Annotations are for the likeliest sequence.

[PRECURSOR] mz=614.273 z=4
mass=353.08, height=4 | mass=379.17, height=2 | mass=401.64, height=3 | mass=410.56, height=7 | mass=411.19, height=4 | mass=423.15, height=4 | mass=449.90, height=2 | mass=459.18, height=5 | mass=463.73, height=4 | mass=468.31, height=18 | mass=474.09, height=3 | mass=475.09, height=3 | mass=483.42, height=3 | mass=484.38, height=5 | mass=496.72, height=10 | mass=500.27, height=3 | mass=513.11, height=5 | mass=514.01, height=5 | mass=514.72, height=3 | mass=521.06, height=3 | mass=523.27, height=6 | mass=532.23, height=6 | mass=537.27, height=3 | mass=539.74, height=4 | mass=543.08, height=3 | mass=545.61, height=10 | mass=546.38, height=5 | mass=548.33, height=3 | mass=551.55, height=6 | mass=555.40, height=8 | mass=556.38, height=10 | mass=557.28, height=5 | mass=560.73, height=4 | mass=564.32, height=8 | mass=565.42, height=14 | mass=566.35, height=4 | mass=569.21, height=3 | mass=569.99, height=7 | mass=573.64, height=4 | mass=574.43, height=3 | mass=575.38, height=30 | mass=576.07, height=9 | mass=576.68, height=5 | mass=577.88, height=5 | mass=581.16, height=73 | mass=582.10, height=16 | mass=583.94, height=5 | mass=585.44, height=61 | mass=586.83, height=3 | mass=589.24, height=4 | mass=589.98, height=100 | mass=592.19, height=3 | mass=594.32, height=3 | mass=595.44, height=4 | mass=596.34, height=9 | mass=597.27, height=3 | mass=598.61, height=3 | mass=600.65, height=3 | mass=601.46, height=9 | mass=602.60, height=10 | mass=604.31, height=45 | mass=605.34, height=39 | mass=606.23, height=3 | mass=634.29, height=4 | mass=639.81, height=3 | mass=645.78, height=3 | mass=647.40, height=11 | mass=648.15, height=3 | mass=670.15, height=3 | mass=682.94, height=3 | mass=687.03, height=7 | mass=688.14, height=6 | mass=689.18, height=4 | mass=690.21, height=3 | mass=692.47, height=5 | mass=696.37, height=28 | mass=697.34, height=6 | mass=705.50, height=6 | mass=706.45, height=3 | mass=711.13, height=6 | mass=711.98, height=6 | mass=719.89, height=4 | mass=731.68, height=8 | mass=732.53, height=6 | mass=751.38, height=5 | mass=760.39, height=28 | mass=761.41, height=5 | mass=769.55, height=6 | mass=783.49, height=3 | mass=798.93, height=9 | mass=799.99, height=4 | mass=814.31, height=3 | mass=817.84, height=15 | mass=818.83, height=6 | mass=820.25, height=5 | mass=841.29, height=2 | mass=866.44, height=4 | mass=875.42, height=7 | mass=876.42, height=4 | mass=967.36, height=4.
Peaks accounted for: 379.17 -> b3 | 468.31 -> b9(2+) | 496.72 -> b10(2+) or b14(3+) | 545.61 -> y14(3+) | 589.98 -> precursor-98(4+) | 647.40 -> y11-98(2+) | 696.37 -> y11(2+) | 731.68 -> y12(2+) | 760.39 -> y13(2+) | 817.84 -> y14(2+) | 967.36 -> y8
Possible identities: {"LQHTGPADDGATRS[Phospho]PSIDS[Phospho]IQK": "possible", "LQHTGPADDGATRS[Phospho]PS[Phospho]IDSIQK": "unlikely", "LQHTGPADDGATRSPS[Phospho]IDS[Phospho]IQK": "unlikely"}
From protein: Plakophilin-4 (Pkp4, Q68FH0); Protein positions: 496-517; Protein's organism: Mus musculus; Measured neutral mass: 2453.063 Da

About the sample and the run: Sample species: Mus musculus. Sample details: material: hippocampus; time: 9 months of age; extract: TiO2-enriched phosphopeptides. The sample was digested using trypsin. Fragmentation by CID; spectra measured on LTQ Orbitrap Elite. Expect fragment mass errors of up to 0.5 m/z.